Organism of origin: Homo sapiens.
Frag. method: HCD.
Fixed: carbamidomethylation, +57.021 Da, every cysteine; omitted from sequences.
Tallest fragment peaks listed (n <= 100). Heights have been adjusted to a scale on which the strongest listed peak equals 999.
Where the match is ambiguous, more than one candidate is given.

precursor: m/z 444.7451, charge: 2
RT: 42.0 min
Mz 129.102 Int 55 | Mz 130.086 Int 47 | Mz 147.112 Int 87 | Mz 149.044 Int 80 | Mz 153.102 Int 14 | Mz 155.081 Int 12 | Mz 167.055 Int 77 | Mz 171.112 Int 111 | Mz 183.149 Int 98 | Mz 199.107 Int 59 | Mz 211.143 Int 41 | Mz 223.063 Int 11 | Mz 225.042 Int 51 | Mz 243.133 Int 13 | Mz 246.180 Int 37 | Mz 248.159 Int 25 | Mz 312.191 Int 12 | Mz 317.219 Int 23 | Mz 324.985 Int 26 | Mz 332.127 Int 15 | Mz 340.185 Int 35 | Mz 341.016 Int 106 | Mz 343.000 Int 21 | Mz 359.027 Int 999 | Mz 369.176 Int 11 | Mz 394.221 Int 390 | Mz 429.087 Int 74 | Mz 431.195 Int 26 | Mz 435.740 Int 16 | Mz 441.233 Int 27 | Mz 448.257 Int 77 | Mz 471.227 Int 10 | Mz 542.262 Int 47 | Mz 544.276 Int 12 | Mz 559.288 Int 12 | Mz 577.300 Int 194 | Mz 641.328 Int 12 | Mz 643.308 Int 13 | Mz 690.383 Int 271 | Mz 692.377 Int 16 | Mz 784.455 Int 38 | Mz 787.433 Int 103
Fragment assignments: 147.112 y(1) +K; 246.180 y(2) +V; 317.219 y(3) +A; 448.257 y(4) +M; 577.300 y(5) +E; 690.383 y(6) +I; 787.433 y(7) +P; 394.221 y(7) 2+; 199.107 b(2) +TP; 312.191 b(3) +I; 441.233 b(4) +E; 643.308 b(6) +MA; 129.102 y(1)-H2O; 130.086 y(1)-NH3; 559.288 y(5)-H2O; 171.112 a(2); 435.740 prec-H2O 2+; 183.149 int. PI-CO; 211.143 int. PI; 243.133 int. IE; 332.127 int. EMA; 340.185 int. PIE; 431.195 int. EMAV; 471.227 int. PIEM; 542.262 int. PIEMA; 641.328 int. PIEMAV
Rank 1: TPIEMAVK
Probability: 0.99
Elemental formula: C39H69N9O12S | Monoisotopic mass: 887.4786 Da | Backbone bonds with an ion: 7 of 7 | Source protein: CTP synthase 2 (CTPS2, Q9NRF8) | Residues: 220-227 | Protein's organism: Homo sapiens